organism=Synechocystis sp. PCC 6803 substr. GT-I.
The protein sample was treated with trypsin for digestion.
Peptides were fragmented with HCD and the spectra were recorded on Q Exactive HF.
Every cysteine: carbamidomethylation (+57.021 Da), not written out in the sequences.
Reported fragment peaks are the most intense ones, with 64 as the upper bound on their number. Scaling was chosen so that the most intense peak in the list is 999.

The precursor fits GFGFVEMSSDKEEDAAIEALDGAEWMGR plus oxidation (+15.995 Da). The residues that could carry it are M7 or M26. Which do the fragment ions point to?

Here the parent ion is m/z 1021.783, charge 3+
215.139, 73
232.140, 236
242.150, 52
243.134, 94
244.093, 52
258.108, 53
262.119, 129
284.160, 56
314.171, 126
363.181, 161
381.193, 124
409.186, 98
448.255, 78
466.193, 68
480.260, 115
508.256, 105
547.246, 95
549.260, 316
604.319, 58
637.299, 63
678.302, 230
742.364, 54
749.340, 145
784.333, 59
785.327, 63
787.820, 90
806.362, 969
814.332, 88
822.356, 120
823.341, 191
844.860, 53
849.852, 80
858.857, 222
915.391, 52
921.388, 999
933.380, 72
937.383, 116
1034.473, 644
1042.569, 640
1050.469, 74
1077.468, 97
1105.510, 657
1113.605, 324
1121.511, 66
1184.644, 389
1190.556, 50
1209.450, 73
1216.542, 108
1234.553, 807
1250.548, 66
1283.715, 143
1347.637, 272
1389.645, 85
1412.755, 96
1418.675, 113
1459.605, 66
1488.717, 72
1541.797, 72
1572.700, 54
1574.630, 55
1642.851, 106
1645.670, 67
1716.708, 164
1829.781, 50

The residue carrying it is M7: GFGFVEM(ox)SSDKEEDAAIEALDGAEWMGR. Agreement with y7 at 806.362, y8 at 921.388 and y11 at 1234.553 is found for M7 but not for M26.

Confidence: 99%
Fragment annotation:
215.139  int. IE-CO
232.140  y2
243.134  int. IE
244.093  int. DGA
258.108  int. DAA
262.119  b3
314.171  int. AIE
363.181  y3
381.193  a4
409.186  b4
480.260  a5
508.256  b5
549.260  y4
637.299  b6
678.302  y5
749.340  y6
784.333  b7
787.820  b14^2
806.362  y7
814.332  b15-H2O^2
823.341  b15^2
849.852  b16-H2O^2
858.857  b16^2
915.391  b17^2
921.388  y8
1034.473  y9
1105.510  y10
1216.542  y11-H2O
1234.553  y11
1347.637  y12
1418.675  y13
1459.605  b13
1574.630  b14
1645.670  b15
1716.708  b16
1829.781  b17